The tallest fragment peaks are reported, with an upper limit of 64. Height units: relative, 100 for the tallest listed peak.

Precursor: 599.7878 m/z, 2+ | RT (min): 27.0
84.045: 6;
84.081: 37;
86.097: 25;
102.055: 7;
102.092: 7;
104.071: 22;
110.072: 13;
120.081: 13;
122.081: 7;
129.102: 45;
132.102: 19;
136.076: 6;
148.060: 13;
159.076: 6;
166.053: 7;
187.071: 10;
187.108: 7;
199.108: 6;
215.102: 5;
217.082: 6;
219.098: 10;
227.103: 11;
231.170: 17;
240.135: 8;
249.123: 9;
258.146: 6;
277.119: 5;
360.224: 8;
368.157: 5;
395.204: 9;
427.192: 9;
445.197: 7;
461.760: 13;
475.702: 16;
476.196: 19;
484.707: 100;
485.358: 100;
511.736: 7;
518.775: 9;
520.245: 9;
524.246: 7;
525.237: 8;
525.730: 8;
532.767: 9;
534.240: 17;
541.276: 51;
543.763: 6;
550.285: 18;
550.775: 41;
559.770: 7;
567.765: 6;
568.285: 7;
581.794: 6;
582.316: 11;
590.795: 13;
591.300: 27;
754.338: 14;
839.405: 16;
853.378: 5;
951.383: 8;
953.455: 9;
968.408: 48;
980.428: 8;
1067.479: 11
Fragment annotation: 132.102 = y1+ +L | 231.170 = y2+ +V | 258.146 = b2+ +KE | 395.204 = b3+ +H | 524.246 = b4+ +E | 853.378 = b7+ +NNT | 427.192 = b7++ | 968.408 = b8+ +D | 484.707 = b8++ | 1067.479 = b9+ +V | 534.240 = b9++ | 240.135 = b2-H2O+ | 368.157 = b6-NH3++ | 951.383 = b8-NH3+ | 475.702 = b8-H2O++ | 476.196 = b8-NH3++ | 525.237 = b9-H2O++ | 525.730 = b9-NH3++ | 84.045 = imm E-H2O | 84.081 = imm K-NH3 | 86.097 = imm L/I | 102.055 = imm E | 110.072 = imm H
Top candidate: KEHENNTDVL 0.99
Mass error: -1.3 ppm; Intensity explained: 41%; Bond coverage: 6 of 9; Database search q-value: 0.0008; From protein: Kinesin-like protein KIF20B (KIF20B, Q96Q89); Precursor neutral mass: 1197.561 Da; Order not fixed by the main ion series: K1-E2, N5-T7

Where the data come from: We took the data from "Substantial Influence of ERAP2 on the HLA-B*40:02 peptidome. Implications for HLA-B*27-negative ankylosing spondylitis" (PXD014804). This one is from Homo sapiens. The study asks how the aminopeptidase ERAP2 shapes the peptide repertoire presented by HLA-B*40:02, an MHC class I allele linked to ankylosing spondylitis. HLA-B*40:02-bound peptides from wild-type and CRISPR ERAP2-knockout C1R-B*40:02 transfectant cells were compared by label-free quantitative LC-MS/MS, with three independent preparations per cell line. The sample: strain: HMy2.C1R transfected with HLA-B*40:02; material: B lymphoblastoid cells; extract: HLA class I-bound peptides (W6/32 immunoaffinity, acid elution). The peptides went into the measurement without being digested by a protease. Fragmentation: HCD; instrument: Q Exactive.